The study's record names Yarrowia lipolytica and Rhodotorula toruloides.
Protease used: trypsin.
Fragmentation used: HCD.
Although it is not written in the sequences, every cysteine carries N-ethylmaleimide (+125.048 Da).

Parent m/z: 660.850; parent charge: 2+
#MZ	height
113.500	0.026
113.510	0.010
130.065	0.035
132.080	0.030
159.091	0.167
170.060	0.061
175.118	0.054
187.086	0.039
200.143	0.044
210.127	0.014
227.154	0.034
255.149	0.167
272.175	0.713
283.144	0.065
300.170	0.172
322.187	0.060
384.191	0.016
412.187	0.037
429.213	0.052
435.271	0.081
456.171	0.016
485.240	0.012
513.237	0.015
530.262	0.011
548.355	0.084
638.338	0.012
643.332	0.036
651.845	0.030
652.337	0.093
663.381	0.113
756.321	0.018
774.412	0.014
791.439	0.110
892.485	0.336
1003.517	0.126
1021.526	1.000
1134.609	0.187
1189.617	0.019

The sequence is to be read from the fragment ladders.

Precursor neutral mass is 1319.685 Da (m/z 660.850, charge state 2+).

y series read C-terminus first; origin at water plus a proton (19.018):
y1 175.118: +156.100 = R
y2 322.187: +147.069 = F
y3 435.271: +113.084 = L/I
y4 548.355: +113.084 = L/I
y5 663.381: +115.026 = D
y6 791.439: +128.058 = Q
y7 892.485: +101.046 = T
y8 1021.526: +129.041 = E
y9 1134.609: +113.083 = L/I
Final y -> MH+: 186.08 = W

From a start of one proton (1.007), the b ions read from the N-terminal end:
b2 300.170: +299.163 = a mass that would fit L/I + W
b3 429.213: +129.043 = E
b4 530.262: +101.049 = T

Spectrum assigned to WIETQDILFR (calc. 1319.687 Da). These steps cannot tell L from I.

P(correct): 0.99
Assignments: 175.12 (y1) | 322.19 (y2) | 435.27 (y3) | 548.36 (y4) | 663.38 (y5) | 791.44 (y6) | 892.49 (y7) | 1021.53 (y8) | 1134.61 (y9) | 300.17 (b2) | 429.21 (b3) | 530.26 (b4) | 774.41 (y6-17) | 1003.52 (y8-18) | 756.32 (b6-17) | 272.18 (a2) | 651.85 (precursor-18^2) | 652.34 (precursor-17^2) | 159.09 (immonium W)